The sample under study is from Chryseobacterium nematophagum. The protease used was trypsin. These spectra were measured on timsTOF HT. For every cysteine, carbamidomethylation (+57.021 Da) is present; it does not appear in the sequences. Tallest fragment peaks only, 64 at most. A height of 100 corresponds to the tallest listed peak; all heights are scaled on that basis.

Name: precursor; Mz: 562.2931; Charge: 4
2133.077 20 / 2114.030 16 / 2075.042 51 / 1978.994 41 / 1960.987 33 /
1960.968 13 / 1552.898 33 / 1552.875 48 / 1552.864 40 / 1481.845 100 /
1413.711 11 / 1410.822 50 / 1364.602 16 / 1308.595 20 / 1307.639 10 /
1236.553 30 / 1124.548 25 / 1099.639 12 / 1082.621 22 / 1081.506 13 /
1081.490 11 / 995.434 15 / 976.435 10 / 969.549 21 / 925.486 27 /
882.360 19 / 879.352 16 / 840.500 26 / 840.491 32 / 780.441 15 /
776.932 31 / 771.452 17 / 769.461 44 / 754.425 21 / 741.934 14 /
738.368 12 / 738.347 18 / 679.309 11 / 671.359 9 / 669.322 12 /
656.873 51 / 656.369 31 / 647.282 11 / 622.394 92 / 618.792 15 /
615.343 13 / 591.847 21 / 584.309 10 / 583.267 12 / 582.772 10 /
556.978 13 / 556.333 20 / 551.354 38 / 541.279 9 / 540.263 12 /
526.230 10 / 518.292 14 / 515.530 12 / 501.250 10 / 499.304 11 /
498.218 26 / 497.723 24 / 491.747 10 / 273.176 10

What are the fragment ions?
551.354 y4 | 622.394 y5 +A | 769.461 y6 +F | 840.500 y7 +A | 969.549 y8 +E | 1082.621 y9 +I | 925.486 y16^2 | 1978.994 y17 +E | 2133.077 y19 +GP | 526.230 b10^2 | 582.772 b11^2 +I | 1960.987 y17-H2O | 1413.711 b14-CH4SO

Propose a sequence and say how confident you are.
IGPEGSM(ox)PHEIIEAFAYLKK
Match confidence: 99%

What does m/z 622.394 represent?
m/z 622.394, ion y5, the last 5 residues (AYLKK), charge 1+.

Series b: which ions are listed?
b10 and b11.

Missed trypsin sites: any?
Missed after K19; count 1.

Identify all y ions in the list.
y4, y5, y6, y7, y8, y9, y16, y17 and y19.